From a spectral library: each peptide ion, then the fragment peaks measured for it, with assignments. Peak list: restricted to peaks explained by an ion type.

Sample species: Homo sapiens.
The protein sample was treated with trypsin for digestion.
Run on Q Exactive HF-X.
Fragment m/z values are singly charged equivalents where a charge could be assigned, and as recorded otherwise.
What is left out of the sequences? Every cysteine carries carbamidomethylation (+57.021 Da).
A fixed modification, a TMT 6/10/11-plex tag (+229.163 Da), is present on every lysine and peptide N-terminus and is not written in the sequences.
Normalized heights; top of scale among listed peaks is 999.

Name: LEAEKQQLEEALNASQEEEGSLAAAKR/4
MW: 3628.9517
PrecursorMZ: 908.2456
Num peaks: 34
175.119 88 y1
230.171 205 tag ion
343.255 40 b1
472.298 34 b2
672.379 29 b4
674.453 31 y4
745.490 38 y5
945.606 26 y7
1002.631 105 y8
1029.638 37 b5
1131.673 70 y9
1157.696 62 b6
1257.761 39 a7
1260.715 62 y10
1285.755 143 b7
1370.844 28 a8
1389.757 41 y11
1398.840 92 b8
1527.884 116 b9
1604.849 66 y13
1628.933 26 a10
1656.927 160 b10
1658.862 31 y14-NH3
1675.886 49 y14
1727.964 180 b11
1789.930 65 y15
1841.049 78 b12
1903.015 36 y16
1955.093 76 b13
1974.056 39 y17
2026.128 73 b14
2113.167 25 b15
2232.138 28 y19
3629.971 999 prec
Confidence: firm